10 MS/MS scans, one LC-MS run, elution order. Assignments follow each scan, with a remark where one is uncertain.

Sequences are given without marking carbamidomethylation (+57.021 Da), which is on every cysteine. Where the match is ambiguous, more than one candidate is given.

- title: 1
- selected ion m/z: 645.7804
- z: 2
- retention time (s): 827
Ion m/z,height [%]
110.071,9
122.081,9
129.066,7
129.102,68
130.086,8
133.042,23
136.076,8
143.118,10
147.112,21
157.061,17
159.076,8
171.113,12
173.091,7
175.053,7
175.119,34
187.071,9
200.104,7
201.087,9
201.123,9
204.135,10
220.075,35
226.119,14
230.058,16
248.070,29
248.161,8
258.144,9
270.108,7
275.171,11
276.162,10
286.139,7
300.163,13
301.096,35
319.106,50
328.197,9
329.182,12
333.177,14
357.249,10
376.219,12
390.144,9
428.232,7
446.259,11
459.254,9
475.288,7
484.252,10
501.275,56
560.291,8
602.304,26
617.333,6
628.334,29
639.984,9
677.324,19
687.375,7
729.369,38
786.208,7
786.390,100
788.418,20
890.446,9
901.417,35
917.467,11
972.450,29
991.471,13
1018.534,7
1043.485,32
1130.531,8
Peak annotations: 133.042 is a1; 159.076 is int(SA); 175.119 is y1; 187.071 is int(AD); 220.075 is a2; 226.119 is int(PQ); 230.058 is b2-H2O; 248.070 is b2; 270.108 is int(DGP); 276.162 is y2; 301.096 is b3-H2O; 319.106 is b3; 390.144 is b4; 484.252 is y4-NH3; 501.275 is y4; 729.369 is y6; 786.390 is y7; 901.417 is y8; 972.450 is y9; 1043.485 is y10; 1130.531 is y11
Candidate: CSAADGPMPQTR (confident)
Modifications: only the fixed ones; Calculated monoisotopic mass: 1289.5493 Da; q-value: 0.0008; Precursor neutral mass: 1289.546 Da; Order taken from the database: P7-M8, P9-Q10

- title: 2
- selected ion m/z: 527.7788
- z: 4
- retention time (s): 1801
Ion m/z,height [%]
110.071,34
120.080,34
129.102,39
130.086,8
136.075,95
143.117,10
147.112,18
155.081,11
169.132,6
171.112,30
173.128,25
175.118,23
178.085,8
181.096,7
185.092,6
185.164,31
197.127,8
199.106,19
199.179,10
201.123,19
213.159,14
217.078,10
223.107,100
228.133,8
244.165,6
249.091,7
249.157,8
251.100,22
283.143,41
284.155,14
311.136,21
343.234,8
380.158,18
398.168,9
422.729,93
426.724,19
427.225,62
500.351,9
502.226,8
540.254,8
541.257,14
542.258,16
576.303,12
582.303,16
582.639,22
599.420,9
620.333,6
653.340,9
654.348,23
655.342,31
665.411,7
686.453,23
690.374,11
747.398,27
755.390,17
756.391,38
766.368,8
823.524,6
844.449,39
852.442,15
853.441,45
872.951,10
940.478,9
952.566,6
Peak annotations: 110.071 is immonium H; 136.075 is immonium Y; 175.118 is y1; 223.107 is a2; 228.133 is int(IGG); 251.100 is b2; 500.351 is y4; 582.303 is y16³⁺; 582.639 is y16³⁺+i; 599.420 is y5; 686.453 is y6; 844.449 is y15²⁺; 872.951 is y16²⁺; 952.566 is y8
Candidate: SYIGGEGHNLQEHSVVLIR (probable)
Modifications: none; Calculated monoisotopic mass: 2107.0811 Da; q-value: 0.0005; Precursor neutral mass: 2107.086 Da; Order taken from the database: S1-Y2, G5-Q11, E12-H13, V16-I18

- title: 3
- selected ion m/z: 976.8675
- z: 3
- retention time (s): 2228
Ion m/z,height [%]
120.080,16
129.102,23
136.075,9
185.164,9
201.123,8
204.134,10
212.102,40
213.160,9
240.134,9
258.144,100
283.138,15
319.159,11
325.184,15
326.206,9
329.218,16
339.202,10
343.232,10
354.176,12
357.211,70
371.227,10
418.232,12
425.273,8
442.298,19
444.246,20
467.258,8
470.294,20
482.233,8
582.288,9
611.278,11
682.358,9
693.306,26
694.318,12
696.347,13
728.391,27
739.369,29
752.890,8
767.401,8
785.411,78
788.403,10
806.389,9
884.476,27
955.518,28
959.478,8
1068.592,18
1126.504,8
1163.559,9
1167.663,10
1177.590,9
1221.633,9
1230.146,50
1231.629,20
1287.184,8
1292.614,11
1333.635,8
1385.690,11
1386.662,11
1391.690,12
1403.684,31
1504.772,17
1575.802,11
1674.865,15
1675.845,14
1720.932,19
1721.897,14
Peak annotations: none
Candidate: no peptide assigned
Precursor neutral mass: 2927.581 Da

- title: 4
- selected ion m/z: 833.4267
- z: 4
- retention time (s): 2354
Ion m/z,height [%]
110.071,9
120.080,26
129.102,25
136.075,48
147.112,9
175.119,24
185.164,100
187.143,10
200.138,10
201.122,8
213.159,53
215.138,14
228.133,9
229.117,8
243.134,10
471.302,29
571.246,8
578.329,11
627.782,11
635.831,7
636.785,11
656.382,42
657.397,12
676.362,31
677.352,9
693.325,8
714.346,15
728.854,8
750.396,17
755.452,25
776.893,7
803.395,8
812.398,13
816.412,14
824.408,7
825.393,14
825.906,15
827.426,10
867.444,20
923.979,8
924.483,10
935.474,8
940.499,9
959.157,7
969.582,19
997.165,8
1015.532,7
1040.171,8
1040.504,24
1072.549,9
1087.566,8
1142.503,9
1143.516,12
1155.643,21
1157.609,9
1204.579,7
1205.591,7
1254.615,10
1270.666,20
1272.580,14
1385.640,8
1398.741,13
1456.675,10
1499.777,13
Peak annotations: 136.075 is immonium Y; 175.119 is y1; 185.164 is a2; 187.143 is int(TL-CO); 200.138 is int(AK); 201.122 is int(SI); 213.159 is b2; 215.138 is int(TL); 243.134 is int(LE); 471.302 is y4; 578.329 is y11²⁺; 635.831 is y12²⁺; 656.382 is y6; 750.396 is y14²⁺; 755.452 is y7; 825.906 is b16-H2O²⁺; 867.444 is y16²⁺; 923.979 is y17²⁺; 924.483 is y17²⁺+i; 969.582 is y9; 997.165 is y28³⁺; 1015.532 is y19-NH3²⁺; 1040.171 is y29³⁺; 1040.504 is y29³⁺+i; 1155.643 is y11; 1270.666 is y12; 1398.741 is y13; 1499.777 is y14
Candidate: VLEN[Deamidated]AEGDRTTPSIIAYTQDGETLVGQPAKR (possible); alternatively VLENAEGDRTTPSIIAYTQDGETLVGQPAKR with an M+1 precursor (unlikely)
Precursor neutral mass: 3329.678 Da

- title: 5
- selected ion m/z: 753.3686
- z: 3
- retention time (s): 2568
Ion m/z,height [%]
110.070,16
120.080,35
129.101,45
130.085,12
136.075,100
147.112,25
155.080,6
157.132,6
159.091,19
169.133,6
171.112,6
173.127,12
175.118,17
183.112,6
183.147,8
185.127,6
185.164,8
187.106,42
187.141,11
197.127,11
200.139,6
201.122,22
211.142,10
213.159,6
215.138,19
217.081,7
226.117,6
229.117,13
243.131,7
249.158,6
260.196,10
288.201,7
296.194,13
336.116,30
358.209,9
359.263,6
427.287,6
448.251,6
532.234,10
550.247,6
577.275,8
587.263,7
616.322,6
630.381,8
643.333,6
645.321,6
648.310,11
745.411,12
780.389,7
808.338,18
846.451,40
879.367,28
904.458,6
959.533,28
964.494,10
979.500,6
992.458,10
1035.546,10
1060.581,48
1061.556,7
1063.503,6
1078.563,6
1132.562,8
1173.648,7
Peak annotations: 173.127 is a2; 175.118 is y1; 183.112 is b2-H2O; 201.122 is b2; 288.201 is y2; 296.194 is b3-H2O; 427.287 is b4; 577.275 is y4; 648.310 is y5; 808.338 is y6; 879.367 is y7; 992.458 is y8; 1063.503 is y9
Candidate: VTLLVGPGNN[Deamidated]GGDALACACELR (likely); alternatively VTLLVGPGN[Deamidated]NGGDALACACELR (unlikely)
Precursor neutral mass: 2257.084 Da

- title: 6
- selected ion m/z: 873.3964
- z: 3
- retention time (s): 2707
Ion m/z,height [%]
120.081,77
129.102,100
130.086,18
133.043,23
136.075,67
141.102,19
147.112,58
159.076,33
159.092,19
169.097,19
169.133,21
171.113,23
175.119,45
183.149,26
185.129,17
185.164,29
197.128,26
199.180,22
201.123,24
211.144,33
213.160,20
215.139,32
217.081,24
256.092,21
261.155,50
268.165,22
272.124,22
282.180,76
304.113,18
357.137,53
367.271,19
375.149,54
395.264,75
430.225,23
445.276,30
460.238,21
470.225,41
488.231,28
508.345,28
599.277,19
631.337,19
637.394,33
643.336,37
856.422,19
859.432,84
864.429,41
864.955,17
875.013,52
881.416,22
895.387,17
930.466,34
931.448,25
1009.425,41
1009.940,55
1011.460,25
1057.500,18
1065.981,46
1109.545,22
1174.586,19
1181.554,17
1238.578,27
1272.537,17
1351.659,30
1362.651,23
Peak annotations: none
Candidate: not identified
Precursor neutral mass: 2617.167 Da

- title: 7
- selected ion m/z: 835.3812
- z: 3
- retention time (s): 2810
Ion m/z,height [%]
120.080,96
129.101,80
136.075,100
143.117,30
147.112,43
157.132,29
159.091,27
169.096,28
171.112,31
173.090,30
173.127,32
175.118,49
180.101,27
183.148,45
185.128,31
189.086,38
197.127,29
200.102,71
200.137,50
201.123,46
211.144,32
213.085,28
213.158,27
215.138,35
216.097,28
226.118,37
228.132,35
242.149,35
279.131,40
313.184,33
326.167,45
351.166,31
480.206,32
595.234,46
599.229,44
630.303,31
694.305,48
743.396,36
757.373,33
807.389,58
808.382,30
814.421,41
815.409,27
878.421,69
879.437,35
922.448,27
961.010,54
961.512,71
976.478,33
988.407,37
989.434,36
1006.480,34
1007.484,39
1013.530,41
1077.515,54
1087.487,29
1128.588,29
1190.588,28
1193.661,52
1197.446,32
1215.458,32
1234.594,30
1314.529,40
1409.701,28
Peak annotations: 129.101 is y1-H2O; 147.112 is y1; 189.086 is b2; 313.184 is int(LAQ); 351.166 is y3; 480.206 is y4; 595.234 is y5; 630.303 is y6-CH4SO; 694.305 is y6; 807.389 is y7; 814.421 is y8-CH4SO; 878.421 is y8; 1006.480 is y9; 1007.484 is y9+i; 1077.515 is y10; 1190.588 is y11; 1197.446 is b13-H2O; 1215.458 is b13; 1314.529 is b14
Candidate: TSDNAGDGTTTATVLAQAIVDEGM[Oxidation]K, carrying a sodium ion in place of a proton (+21.982 Da) at an undetermined site (probable)
Precursor neutral mass: 2503.122 Da

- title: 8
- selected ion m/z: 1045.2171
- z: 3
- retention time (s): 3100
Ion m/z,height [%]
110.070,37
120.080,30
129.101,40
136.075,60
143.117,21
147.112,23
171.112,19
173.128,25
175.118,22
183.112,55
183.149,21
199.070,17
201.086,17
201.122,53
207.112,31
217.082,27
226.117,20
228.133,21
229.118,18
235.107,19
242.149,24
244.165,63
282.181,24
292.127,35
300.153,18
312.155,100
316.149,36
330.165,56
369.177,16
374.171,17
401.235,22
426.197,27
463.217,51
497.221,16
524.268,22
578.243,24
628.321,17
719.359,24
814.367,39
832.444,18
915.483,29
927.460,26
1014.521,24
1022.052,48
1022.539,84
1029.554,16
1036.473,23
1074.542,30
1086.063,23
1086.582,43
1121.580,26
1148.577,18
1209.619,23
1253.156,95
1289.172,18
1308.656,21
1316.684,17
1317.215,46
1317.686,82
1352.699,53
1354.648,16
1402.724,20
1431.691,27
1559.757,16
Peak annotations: 110.070 is immonium H; 120.080 is immonium F; 173.128 is a2; 183.112 is b2-H2O; 201.086 is y2-H2O; 201.122 is b2; 226.117 is int(GAP); 228.133 is int(VAG); 282.181 is int(API); 300.153 is int(EVA); 312.155 is b3-H2O; 316.149 is int(SEV); 330.165 is b3; 374.171 is int(PFE); 401.235 is int(LVST); 463.217 is y4; 578.243 is y5; 628.321 is b7; 814.367 is y7; 927.460 is y8; 1022.539 is y9-H2O; 1253.156 is y23²⁺; 1308.656 is y25-NH3²⁺; 1352.699 is y26²⁺
Candidate: LSEVAGAPIALVSTGPDREQTILHVDPFEA with an M+1 precursor (probable)
Modifications: none; Calculated monoisotopic mass: 3131.6139 Da; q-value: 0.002; Precursor neutral mass: 3132.629 Da (M+1 peak); Order taken from the database: L1-S2, A5-A7, P8-I22, H24-V25, P27-A30

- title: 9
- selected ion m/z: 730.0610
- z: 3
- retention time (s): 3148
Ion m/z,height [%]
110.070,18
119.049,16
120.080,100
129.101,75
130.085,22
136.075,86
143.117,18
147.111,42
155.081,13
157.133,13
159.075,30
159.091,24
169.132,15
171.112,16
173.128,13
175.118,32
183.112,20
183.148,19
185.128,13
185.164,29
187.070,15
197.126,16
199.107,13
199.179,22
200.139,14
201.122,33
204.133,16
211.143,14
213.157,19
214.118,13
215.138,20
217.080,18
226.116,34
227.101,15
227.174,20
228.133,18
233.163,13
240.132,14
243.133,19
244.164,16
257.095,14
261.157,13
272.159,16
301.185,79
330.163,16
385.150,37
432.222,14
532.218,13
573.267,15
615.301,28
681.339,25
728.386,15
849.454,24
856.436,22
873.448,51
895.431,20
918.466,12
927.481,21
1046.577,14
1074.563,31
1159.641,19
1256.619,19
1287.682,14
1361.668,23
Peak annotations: 129.101 is y1-H2O; 130.085 is y1-NH3; 147.111 is y1; 159.075 is b2; 204.133 is y2; 244.164 is a3; 272.159 is b3; 301.185 is y3; 432.222 is y4; 573.267 is int(PGSSIM); 615.301 is y6-NH3; 849.454 is b8; 873.448 is y9; 1046.577 is a10; 1074.563 is b10
Candidate: TGLSELILPQLQPGSSIMPGK with a sodium ion in place of a proton (+21.982 Da) (unlocalised) (possible)
Precursor neutral mass: 2187.161 Da

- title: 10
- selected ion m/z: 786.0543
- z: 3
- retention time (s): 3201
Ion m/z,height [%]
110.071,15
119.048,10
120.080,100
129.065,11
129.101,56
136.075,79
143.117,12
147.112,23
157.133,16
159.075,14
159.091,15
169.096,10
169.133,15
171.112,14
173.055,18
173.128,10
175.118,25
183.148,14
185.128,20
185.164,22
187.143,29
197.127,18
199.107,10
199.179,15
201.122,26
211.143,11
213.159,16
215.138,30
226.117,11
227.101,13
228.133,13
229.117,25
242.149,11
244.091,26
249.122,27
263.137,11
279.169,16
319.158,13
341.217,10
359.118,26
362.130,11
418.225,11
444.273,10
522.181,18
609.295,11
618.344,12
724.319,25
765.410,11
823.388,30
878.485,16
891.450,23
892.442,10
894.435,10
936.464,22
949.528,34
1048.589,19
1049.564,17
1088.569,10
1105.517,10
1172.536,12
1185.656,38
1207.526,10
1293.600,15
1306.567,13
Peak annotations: 120.080 is immonium F; 136.075 is immonium Y; 175.118 is y1; 244.091 is b2; 359.118 is b3; 522.181 is b4; 609.295 is y5; 724.319 is y6; 823.388 is y7; 936.464 is y8; 1049.564 is y9; 1207.526 is b10; 1306.567 is b11
Candidate: DQDYVVKDDEVLIVDEFTGR with an M+1 precursor (confident)
Modifications: none; Calculated monoisotopic mass: 2354.1278 Da; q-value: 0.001; Precursor neutral mass: 2355.141 Da (M+1 peak); Order taken from the database: D1-Q2, V5-E10, E16-G19

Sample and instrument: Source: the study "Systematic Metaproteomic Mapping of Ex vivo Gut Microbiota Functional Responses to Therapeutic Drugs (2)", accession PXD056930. Experimental condition: organism: human gut metagenome; material: feces (ex vivo cultured gut microbiota). The protease used was trypsin. The peptide ions were fragmented by HCD; the mass spectrometer was Orbitrap Exploris 480.